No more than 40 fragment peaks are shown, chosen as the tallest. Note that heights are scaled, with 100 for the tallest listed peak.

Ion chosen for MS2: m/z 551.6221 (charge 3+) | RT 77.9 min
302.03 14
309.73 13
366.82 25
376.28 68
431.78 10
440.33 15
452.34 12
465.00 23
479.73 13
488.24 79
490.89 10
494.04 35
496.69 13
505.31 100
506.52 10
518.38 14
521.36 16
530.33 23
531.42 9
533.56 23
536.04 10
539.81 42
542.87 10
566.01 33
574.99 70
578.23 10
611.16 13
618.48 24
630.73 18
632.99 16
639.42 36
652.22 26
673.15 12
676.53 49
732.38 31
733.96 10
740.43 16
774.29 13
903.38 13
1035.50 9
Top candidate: [Acetyl]-MQSNK[Acetyl]TFNLEK[TMT6plex], 0.99
PTMs: acetylation on the N-terminus, acetylation on K5 and a TMT 6/10/11-plex tag on K11
Mass error: +0.1 ppm
Matched intensity: 64%
Backbone bonds with an ion: 9 of 10
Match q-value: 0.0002
Protein match: Non-POU domain-containing octamer-binding protein (NONO, Q15233)
Protein's organism: Homo sapiens
Observed mass: 1651.844 Da
Order not shown by the fragments: N4-K5
Peaks accounted for: b2 302.03; y3++ 309.73; y4++ 366.82; y1 376.28; y5++ 440.33; b7-H2O++ 452.34; y6++ 490.89; y10+++ 494.04; y2 505.31; b8++ 518.38; b9-H2O++ 566.01; b9++ 574.99; y3 618.48; y8++ 632.99; b10++ 639.42; b5 673.15; y9++ 676.53; y4 732.38; y10++ 740.43; b6 774.29; b7-H2O 903.38; b8 1035.50

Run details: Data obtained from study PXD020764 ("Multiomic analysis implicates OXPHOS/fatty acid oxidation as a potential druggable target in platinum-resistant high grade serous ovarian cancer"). The sample originates from Homo sapiens. The sample: material: cells; health: high grade serous ovarian cancer; extract: acetyl-lysine peptide enrichment (acetylome); multiplexed conditions: cell line pairs (platinum-sensitive and resistant), carboplatin 8 h, 24 h or vehicle, plus bridge channel. Peptides were produced with trypsin as the protease. Spectra were acquired by CID fragmentation; the instrument was Orbitrap Fusion. Fragment masses are of low resolution, good to about 0.5 m/z.